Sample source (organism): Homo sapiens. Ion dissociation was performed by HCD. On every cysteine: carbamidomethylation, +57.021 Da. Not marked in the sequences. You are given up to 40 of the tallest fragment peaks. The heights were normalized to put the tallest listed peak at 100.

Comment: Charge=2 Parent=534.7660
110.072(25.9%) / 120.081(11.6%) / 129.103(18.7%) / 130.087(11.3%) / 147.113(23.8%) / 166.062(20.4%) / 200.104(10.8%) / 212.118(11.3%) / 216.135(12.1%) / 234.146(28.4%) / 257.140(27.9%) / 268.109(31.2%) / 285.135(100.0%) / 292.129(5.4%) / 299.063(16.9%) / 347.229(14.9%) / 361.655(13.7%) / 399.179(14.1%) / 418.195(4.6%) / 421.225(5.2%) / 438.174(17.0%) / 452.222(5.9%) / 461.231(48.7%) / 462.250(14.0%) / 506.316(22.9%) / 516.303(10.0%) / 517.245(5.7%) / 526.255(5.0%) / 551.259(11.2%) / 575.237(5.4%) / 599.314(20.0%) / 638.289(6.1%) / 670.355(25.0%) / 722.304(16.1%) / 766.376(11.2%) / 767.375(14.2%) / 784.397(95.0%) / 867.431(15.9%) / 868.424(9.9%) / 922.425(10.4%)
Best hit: FHNAHDLSK (very strong, 99%)
PTMs: none; Chemical formula: C47H69N15O14; Mass error: +2.4 ppm; Taxon: Homo sapiens
Ion assignments: 110.072 is imm(H) | 120.081 is imm(F) | 129.103 is y1-H2O | 130.087 is y1-NH3 | 147.113 is y1 | 216.135 is y2-H2O | 234.146 is y2 | 257.140 is a2 | 285.135 is b2 | 347.229 is y3 | 361.655 is b6++ | 399.179 is b3 | 418.195 is b7++ | 438.174 is int. NAHD | 452.222 is y8-H2O++ | 461.231 is y8++ | 526.255 is precursor-NH3++ | 599.314 is y5 | 670.355 is y6 | 722.304 is b6 | 767.375 is y7-NH3 | 784.397 is y7 | 922.425 is b8